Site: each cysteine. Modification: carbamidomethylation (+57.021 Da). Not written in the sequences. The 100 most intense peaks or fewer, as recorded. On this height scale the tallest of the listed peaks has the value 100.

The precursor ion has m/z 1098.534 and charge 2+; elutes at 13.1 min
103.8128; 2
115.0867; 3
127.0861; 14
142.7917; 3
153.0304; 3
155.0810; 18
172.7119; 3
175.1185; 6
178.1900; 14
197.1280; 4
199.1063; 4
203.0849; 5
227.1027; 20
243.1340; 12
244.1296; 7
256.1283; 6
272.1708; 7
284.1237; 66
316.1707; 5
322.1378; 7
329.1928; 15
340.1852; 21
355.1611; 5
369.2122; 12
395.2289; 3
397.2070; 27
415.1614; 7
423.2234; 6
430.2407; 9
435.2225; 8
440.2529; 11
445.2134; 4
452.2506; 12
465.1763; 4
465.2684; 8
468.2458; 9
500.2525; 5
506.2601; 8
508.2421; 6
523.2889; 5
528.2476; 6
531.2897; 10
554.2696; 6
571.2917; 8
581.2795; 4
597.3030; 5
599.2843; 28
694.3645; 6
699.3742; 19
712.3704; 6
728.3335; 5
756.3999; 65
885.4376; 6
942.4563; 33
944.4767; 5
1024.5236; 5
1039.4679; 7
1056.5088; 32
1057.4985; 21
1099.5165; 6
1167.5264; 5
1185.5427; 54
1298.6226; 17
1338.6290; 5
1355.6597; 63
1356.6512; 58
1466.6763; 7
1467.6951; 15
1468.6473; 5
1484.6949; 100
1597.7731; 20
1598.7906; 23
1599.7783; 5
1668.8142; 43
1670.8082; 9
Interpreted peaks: 175.1185 [y1], 272.1708 [y2], 329.1928 [y3], 699.3742 [y7], 756.3999 [y8], 885.4376 [y9], 942.4563 [y10], 1056.5088 [y11], 1185.5427 [y12], 1298.6226 [y13], 1355.6597 [y14], 1484.6949 [y15], 1597.7731 [y16], 1668.8142 [y17], 155.0810 [b2], 284.1237 [b3], 397.2070 [b4], 528.2476 [b5], 599.2843 [b6], 712.3704 [b7], 1039.4679 [y11-NH3], 1167.5264 [y12-H2O], 1338.6290 [y14-NH3], 1466.6763 [y15-H2O], 581.2795 [b6-H2O], 694.3645 [b7-H2O], 127.0861 [a2], 256.1283 [a3], 369.2122 [a4], 500.2525 [a5], 571.2917 [a6], 199.1063 [internal PT], 203.0849 [internal MA], 227.1027 [internal PE], 243.1340 [internal EL], 316.1707 [internal LMA], 340.1852 [internal PEL], 445.2134 [internal ELMA], 1356.6512 [y14 isotope]
Proposed sequence: GPELMAIEGLENGEGPTTAGPR, 99%
Modified residues: none
Formula: C92H150N26O34S
Theoretical neutral mass: 2195.0528 Da
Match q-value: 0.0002
Precursor neutral mass: 2195.053 Da

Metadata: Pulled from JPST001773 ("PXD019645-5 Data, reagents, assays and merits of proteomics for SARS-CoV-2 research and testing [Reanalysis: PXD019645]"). The peptides result from digestion with trypsin. The mass spectrometer used for acquisition was Orbitrap Fusion Lumos.